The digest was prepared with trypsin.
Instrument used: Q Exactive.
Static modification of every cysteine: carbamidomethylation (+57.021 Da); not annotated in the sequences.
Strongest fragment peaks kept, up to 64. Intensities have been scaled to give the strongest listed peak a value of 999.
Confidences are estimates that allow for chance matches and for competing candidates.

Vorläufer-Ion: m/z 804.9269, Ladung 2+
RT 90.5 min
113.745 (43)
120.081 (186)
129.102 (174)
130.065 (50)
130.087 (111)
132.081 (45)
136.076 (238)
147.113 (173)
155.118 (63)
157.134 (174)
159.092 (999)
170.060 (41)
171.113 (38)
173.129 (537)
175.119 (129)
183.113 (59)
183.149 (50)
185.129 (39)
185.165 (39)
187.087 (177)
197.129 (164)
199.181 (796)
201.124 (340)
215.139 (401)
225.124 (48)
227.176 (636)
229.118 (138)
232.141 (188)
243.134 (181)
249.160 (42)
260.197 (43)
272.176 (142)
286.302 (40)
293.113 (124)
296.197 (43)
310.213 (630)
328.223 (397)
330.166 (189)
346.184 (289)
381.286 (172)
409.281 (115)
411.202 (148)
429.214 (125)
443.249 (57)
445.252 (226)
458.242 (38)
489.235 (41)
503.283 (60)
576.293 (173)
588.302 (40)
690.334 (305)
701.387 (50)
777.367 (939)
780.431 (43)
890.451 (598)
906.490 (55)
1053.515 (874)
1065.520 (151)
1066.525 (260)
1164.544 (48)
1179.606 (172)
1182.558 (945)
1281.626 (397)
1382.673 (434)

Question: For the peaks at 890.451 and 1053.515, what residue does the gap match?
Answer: Gap of 163.064 observed, consistent with residue mass 163.063 for tyrosine (Y).

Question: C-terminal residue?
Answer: R, arginine.

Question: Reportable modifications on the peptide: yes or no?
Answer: No modification to report.

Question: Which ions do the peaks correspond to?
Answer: 175.119 is y1 +R, 232.141 is y2 +G, 346.184 is y3 +N, 445.252 is y4 +V, 576.293 is y5 +M, 690.334 is y6 +N, 777.367 is y7 +S, 890.451 is y8 +L, 1053.515 is y9 +Y, 1182.558 is y10 +E, 1281.626 is y11 +V, 1382.673 is y12 +T, 227.176 is b2 +LL, 328.223 is b3 +T, 1164.544 is y10-H2O, 310.213 is b3-H2O, 409.281 is b4-H2O, 701.387 is b6-H2O, 199.181 is a2, 173.129 is internal TV-CO, 183.113 is internal TV-H2O, 197.129 is internal LT-H2O, 201.124 is internal TV, 215.139 is internal LT, 229.118 is internal VE, 293.113 is internal EY, 330.166 is internal TVE, 443.249 is internal LTVE, 136.076 is immonium Y

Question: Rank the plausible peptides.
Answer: LLTVEYLSNMVNGR
Assignment confidence: confident

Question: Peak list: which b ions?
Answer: b2 and b3.